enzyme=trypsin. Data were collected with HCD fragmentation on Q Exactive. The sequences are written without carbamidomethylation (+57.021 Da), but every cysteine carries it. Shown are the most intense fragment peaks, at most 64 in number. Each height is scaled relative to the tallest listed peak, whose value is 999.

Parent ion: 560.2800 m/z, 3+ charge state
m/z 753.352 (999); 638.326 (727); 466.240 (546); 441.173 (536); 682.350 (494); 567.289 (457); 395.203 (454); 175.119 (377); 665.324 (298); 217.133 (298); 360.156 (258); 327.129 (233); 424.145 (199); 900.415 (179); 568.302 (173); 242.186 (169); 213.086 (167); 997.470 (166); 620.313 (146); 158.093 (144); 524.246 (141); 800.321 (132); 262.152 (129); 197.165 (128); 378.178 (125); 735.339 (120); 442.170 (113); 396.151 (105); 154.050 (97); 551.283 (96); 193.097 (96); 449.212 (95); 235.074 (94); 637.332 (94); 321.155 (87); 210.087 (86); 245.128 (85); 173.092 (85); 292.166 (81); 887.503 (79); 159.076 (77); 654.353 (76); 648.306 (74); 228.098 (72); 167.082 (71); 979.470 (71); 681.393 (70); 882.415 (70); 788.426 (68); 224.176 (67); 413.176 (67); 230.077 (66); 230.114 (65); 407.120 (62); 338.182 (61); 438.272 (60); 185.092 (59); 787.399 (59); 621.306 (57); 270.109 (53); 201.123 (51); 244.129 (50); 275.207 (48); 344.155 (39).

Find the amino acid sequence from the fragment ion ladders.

The 3+ precursor ion, m/z 560.2800, has neutral mass 1677.818 Da.

y ladder, read from the C-terminal end, beginning with water plus a proton (19.018):
y1 175.119: +156.101 = R
y2 338.182: +163.063 = Y
y3 395.203: +57.021 = G
y4 466.240: +71.037 = A
y5 567.289: +101.049 = T
y6 638.326: +71.037 = A
y7 753.352: +115.026 = D
y8 900.415: +147.063 = F
y9 997.470: +97.055 = P
From the last y ion to the intact peptide (MH+): 681.36 = a gap of unknown composition

b series read N-terminus first; origin at a proton (1.007):
b2 242.186: +241.179 = possibly K + L/I (order not shown)
b? 682.350: +440.164 = a gap of unknown composition

These singly charged ions give only part of the sequence: [241.179][440.164]PFDATAGYR.

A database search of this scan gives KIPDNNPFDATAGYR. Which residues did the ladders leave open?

- KI: calculated 241.179, observed 241.179
- PDNN: calculated 440.166, observed 440.164
Calculated mass 1677.811 Da; observed 1677.818 Da.

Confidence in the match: 99%
Fragment ions:
158.093 → y1-NH3
173.092 → internal AT
175.119 → y1
185.092 → internal PD-CO
213.086 → internal PD
217.133 → internal PF-CO
224.176 → b2-H2O
230.077 → internal DN
230.114 → internal TAG
242.186 → b2
244.129 → internal ATA
245.128 → internal PF
321.155 → y2-NH3
327.129 → internal PDN
338.182 → y2
360.156 → internal PFD
378.178 → y3-NH3
395.203 → y3
441.173 → internal PDNN
449.212 → y4-NH3
466.240 → y4
551.283 → b5-NH3
567.289 → y5
620.313 → y6-H2O
638.326 → y6
654.353 → a6
665.324 → b6-NH3
682.350 → b6
735.339 → y7-H2O
753.352 → y7
882.415 → y8-H2O
900.415 → y8
979.470 → y9-H2O
997.470 → y9